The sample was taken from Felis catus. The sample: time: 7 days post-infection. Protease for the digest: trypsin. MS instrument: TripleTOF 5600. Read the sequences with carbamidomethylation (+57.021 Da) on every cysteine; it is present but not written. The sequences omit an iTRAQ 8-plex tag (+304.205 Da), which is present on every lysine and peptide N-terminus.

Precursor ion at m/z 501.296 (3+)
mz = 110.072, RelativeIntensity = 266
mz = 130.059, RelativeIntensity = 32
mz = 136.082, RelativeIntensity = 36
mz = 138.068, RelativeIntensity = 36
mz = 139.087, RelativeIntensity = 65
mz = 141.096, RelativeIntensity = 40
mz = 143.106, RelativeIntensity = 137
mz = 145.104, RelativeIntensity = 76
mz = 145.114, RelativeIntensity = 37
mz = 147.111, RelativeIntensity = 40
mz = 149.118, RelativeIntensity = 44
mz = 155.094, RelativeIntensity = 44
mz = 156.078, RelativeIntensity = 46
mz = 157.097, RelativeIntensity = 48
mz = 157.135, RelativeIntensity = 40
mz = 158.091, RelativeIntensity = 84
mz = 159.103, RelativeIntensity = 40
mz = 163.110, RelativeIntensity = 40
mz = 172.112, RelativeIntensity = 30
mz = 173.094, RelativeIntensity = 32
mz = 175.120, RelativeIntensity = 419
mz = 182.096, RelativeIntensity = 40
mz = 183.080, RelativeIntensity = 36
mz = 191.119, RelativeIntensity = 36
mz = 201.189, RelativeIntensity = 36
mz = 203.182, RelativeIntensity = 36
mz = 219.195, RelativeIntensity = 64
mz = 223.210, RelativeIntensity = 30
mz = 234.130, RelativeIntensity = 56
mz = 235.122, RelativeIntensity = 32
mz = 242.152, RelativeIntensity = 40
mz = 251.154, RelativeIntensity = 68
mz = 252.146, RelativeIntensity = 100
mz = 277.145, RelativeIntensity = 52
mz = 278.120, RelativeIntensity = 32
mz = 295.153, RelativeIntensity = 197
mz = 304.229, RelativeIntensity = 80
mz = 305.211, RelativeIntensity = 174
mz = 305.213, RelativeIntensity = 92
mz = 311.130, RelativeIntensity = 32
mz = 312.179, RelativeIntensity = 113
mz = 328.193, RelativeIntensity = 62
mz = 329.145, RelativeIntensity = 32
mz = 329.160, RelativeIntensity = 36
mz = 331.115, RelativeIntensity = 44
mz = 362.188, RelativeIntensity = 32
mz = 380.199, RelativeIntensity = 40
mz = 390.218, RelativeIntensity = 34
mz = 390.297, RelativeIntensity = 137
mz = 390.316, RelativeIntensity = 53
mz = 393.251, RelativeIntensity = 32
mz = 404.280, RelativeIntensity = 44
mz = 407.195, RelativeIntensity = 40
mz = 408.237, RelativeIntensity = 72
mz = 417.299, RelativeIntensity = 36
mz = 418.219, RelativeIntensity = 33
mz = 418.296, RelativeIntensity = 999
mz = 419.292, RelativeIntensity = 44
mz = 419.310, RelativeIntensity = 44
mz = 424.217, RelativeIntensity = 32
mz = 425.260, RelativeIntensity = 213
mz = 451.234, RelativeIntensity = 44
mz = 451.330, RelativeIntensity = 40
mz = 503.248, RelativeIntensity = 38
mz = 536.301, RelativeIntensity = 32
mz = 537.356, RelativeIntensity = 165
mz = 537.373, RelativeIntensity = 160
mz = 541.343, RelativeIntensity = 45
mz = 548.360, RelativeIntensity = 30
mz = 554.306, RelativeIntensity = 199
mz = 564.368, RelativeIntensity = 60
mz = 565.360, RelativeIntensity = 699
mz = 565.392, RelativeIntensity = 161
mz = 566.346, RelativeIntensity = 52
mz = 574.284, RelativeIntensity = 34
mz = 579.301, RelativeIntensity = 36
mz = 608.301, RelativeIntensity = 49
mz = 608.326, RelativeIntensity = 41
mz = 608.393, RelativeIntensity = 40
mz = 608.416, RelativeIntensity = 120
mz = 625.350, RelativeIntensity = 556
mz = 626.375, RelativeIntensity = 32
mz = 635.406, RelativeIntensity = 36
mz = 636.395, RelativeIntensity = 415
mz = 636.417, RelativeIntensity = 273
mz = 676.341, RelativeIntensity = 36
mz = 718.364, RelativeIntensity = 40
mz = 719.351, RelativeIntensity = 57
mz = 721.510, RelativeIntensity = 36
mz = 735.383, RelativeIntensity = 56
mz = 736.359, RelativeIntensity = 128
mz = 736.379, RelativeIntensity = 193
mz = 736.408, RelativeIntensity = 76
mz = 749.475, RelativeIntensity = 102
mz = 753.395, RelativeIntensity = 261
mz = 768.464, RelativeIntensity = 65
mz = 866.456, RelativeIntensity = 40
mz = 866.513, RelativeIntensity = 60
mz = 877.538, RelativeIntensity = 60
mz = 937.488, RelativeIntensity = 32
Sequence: LFALQAEIHR
Reliability: 0.99
Elemental formula: C62[13C]7H112N19[15N]O17; Theoretical neutral mass: 1500.8720 Da; Intensity explained: 58%; Protein match: WD repeat-containing protein 91 (WDR91, A0ABI7WWP8); Precursor neutral mass: 1500.866 Da; Stretches of unproven order: none
Peak labels: 175.120 [y1]; 312.179 [y2]; 425.260 [y3]; 554.306 [y4]; 625.350 [y5]; 753.395 [y6]; 418.296 [b1]; 565.360 [b2]; 636.395 [b3]; 749.475 [b4]; 877.538 [b5]; 158.091 [y1-NH3]; 295.153 [y2-NH3]; 408.237 [y3-NH3]; 536.301 [y4-H2O]; 608.326 [y5-NH3]; 735.383 [y6-H2O]; 736.379 [y6-NH3]; 390.297 [a1]; 537.373 [a2]; 608.416 [a3]; 329.145 [QAE internal]; 110.072 [H immonium]; 305.211 [whole tag]